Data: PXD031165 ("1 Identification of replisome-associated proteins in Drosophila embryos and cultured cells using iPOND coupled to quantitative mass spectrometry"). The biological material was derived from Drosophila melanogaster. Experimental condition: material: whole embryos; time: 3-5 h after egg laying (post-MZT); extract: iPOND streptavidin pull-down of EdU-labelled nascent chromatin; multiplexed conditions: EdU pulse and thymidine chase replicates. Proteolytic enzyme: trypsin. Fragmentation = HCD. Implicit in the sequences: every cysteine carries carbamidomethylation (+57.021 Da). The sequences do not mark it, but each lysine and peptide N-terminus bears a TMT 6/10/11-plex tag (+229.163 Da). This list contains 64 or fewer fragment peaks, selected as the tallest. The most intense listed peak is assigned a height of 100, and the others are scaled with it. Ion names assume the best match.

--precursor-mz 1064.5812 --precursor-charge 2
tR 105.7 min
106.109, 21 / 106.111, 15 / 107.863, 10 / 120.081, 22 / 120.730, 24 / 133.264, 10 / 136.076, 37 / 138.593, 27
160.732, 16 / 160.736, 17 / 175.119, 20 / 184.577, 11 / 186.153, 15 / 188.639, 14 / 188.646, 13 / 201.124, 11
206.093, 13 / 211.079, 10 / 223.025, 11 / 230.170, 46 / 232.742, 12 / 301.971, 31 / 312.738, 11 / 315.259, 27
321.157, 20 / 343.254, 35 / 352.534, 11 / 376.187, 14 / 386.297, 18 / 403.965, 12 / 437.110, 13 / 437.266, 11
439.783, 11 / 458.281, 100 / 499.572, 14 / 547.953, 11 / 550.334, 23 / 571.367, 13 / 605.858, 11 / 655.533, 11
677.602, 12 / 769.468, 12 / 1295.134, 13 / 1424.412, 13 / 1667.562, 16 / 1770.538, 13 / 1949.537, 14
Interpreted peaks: 458.28 is b2, 230.17 is tag ion, 136.08 is immonium Y, 343.25 is b1, 315.26 is a1, 550.33 is y4, 120.08 is immonium F, 321.16 is y2-NH3, 175.12 is y1, 376.19 is internal-FLD, 571.37 is b3, 769.47 is b5
ID: LDLPTVGDYFLDLVYR 90%
Modified residues: only the fixed ones; Formula: C98[13C]4H155N20[15N]O28; Calculated monoisotopic mass: 2127.1455 Da; Intensity explained: 43%; Backbone bonds with an ion: 6 of 15; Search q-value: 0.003; Species: Drosophila melanogaster; Precursor neutral mass: 2127.148 Da